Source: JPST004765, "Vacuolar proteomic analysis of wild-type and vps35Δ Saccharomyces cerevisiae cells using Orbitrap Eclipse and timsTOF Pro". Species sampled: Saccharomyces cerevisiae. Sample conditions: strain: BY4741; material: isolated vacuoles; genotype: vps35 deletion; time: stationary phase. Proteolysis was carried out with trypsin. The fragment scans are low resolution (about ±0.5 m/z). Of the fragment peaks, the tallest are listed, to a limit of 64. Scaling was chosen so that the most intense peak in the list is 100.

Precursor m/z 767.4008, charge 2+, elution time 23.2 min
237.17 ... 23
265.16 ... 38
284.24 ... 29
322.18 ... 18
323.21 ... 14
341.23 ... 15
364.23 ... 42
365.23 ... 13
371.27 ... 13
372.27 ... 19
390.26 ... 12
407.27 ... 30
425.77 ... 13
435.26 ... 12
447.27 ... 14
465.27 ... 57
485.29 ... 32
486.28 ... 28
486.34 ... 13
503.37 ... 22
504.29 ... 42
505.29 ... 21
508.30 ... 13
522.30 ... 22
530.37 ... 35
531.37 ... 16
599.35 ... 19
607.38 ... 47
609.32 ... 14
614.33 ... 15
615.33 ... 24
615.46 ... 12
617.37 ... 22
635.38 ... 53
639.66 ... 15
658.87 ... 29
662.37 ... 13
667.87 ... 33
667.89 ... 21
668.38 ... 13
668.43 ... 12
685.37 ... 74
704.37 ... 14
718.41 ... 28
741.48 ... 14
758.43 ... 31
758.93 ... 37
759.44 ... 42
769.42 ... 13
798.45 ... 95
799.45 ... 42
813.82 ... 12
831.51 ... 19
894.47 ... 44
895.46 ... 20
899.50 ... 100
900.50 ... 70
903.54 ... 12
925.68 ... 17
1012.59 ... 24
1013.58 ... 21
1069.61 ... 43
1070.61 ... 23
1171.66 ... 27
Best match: SIYTGITLAEYFR
How sure: 99%
PTMs: none | Formula: C72H108N16O21 | Monoisotopic mass: 1532.7875 Da | Cleavages seen: 9 of 12 | Protein match: V-type proton ATPase catalytic subunit A (VMA1, P17255) | Taxon: Saccharomyces cerevisiae | Precursor neutral mass: 1532.787 Da
Matched peaks:
899.50 → y7
798.45 → y6
685.37 → y5
900.50 → y7 iso1
465.27 → b4
635.38 → b6
1069.61 → y9
799.45 → y6 iso1
364.23 → b3
504.29 → b5-H2O
485.29 → y3
758.43 → p-H2O^2
718.41 → b7-H2O
1012.59 → y8
1070.61 → y9 iso1
522.30 → b5
617.37 → b6-H2O
831.51 → b8-H2O
322.18 → y2
614.33 → y4
447.27 → b4-H2O
668.38 → y5-NH3
365.23 → b3 iso1